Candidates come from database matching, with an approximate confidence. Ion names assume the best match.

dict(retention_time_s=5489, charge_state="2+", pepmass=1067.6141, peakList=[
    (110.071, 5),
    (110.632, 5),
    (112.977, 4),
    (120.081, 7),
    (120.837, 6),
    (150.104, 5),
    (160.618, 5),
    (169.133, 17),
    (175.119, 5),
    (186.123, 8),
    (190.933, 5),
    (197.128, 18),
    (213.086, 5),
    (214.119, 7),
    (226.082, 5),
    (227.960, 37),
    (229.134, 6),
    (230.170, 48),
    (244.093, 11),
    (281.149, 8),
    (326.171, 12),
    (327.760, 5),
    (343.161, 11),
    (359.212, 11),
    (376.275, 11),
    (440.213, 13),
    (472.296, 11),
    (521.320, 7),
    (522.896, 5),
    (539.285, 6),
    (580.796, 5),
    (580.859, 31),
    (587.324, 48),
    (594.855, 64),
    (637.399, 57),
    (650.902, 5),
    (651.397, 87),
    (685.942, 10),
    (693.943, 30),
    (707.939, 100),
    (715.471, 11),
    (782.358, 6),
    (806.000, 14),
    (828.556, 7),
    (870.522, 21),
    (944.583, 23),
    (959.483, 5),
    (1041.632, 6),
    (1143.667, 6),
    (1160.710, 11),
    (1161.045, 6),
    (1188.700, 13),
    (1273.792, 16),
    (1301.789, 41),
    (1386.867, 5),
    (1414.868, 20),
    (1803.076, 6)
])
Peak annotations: 281.149 -> y2, 359.212 -> b1, 472.296 -> b2, 587.324 -> b3, 944.583 -> b4, 1041.632 -> b5, 1188.700 -> b6, 1301.789 -> b7, 651.397 -> b7²⁺, 1414.868 -> b8, 707.939 -> b8²⁺, 806.000 -> b10²⁺, 870.522 -> b11²⁺, 1160.710 -> a6, 1273.792 -> a7, 1386.867 -> a8, 169.133 -> int(PV-CO), 186.123 -> int(NV-CO), 197.128 -> int(PV), 214.119 -> int(NV), 226.082 -> int(EN-H2O), 244.093 -> int(EN), 326.171 -> int(PVE), 343.161 -> int(VEN), 440.213 -> int(PVEN), 539.285 -> int(PVENV), 715.471 -> int(K[TMT6plex]PFL), 120.081 -> imm(F), 230.170 -> whole tag
Leading candidate: [TMT6plex]-ELDK[TMT6plex]PFLLPVENVY (almost certain, 99%)
Theoretical neutral mass: 2133.2127 Da
Error: +0.4 ppm
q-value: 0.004
Precursor neutral mass: 2133.214 Da
Peptide ends: one end was not made by the enzyme

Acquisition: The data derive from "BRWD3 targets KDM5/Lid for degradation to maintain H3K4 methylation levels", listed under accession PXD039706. The sample was sourced from Drosophila melanogaster. Recorded for this sample: material: embryos; time: 18-24 h after egg laying; extract: anti-HA immunoprecipitation; mixed conditions: BRWD3-HA IP and Oregon-R control IP, 3 replicates each. Protein cleavage by trypsin. Fragmentation by HCD; spectra measured on Orbitrap Fusion.